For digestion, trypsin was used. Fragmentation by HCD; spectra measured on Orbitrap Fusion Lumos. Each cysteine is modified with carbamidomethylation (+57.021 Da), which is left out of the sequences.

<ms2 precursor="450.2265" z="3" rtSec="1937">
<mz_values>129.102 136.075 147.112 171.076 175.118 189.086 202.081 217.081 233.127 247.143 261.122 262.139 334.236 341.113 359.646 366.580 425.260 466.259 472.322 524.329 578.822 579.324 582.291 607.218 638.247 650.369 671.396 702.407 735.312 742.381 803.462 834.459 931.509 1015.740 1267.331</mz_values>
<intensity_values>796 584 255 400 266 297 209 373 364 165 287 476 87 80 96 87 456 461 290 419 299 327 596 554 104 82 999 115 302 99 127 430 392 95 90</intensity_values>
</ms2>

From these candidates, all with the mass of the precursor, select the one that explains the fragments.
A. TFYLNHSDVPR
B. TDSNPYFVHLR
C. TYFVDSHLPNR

Best fit: B
The b and y ions that match come to 1 for A, 8 for B and 1 for C.

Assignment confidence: almost certain, 99%
Identified fragments: 136.075 imm(Y); 175.118 y1; 189.086 a2; 202.081 internal SN; 217.081 b2; 233.127 internal PY-CO; 247.143 internal FV; 261.122 internal PY; 425.260 y3; 466.259 y7^2; 524.329 y4; 671.396 y5; 834.459 y6; 931.509 y7